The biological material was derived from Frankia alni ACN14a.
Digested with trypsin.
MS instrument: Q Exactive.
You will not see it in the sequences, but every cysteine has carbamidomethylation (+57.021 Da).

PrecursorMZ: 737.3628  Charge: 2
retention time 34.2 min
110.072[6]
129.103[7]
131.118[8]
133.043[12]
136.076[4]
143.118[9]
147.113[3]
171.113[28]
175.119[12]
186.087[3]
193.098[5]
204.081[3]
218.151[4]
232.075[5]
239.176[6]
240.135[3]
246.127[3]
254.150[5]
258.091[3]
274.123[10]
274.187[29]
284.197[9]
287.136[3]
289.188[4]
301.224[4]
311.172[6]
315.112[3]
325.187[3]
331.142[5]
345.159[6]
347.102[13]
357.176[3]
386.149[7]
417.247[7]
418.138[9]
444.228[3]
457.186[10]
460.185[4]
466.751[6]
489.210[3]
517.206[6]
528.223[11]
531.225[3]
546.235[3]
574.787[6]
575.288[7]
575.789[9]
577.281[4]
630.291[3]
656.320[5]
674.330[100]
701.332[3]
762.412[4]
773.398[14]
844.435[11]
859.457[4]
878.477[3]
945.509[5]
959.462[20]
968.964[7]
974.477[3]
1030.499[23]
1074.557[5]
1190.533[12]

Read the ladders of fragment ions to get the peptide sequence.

Precursor m/z = 737.3628, charge = 2+, neutral mass = 1472.711 Da.

y-ion series, C-terminus onward, starting at 19.018 (water plus a proton):
y1 147.113: +128.095 = K
y2 218.151: +71.038 = A
y3 289.188: +71.037 = A
y 417.247: +128.059 = tentatively Q, or A + G, order unknown
y 577.281: +160.034 = C(+57.02)
y 674.330: +97.049 = P
y 773.398: +99.068 = V
y 844.435: +71.037 = A
y 959.462: +115.027 = D
y 1030.499: +71.037 = A
y 1190.533: +160.034 = C(+57.02)
End of the y ladder to MH+: 283.19 = a gap, left open

b series, N-terminal residue first, counted from a proton (1.007):
b2 171.113: +170.106 = tentatively A + V, or G + L/I, order unknown
b3 284.197: +113.084 = L/I
b4 444.228: +160.031 = C(+57.02)
b 630.291: +186.063 = tentatively W, or A + D, or E + G, order unknown
b 701.332: +71.041 = A

Partial sequence: <170.106>LCADAVPC<128.059>AAK. L stands for leucine or isoleucine, which have the same mass.

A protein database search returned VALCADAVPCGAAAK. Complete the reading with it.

170.106 = VA (calculated 170.106)
128.059 = GA (calculated 128.059)
The peptide's calculated mass is 1472.712 Da.

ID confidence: firm, 99%
Labelled peaks:
  147.113 y1
  218.151 y2
  289.188 y3
  417.247 y5
  577.281 y6
  674.330 y7
  773.398 y8
  844.435 y9
  959.462 y10
  1030.499 y11
  1190.533 y12
  171.113 b2
  284.197 b3
  444.228 b4
  630.291 b6
  701.332 b7
  129.103 y1-H2O
  143.118 a2
  204.081 int(CA-CO)
  232.075 int(CA)
  246.127 int(LC-CO)
  258.091 int(PC)
  274.123 int(LC)
  315.112 int(PCG)
  345.159 int(ALC)
  347.102 int(CAD)
  357.176 int(ADAV)
  386.149 int(PCGA)
  418.138 int(CADA)
  457.186 int(PCGAA)
  460.185 int(LCAD)
  528.223 int(PCGAAA)
  133.043 immonium C(cam)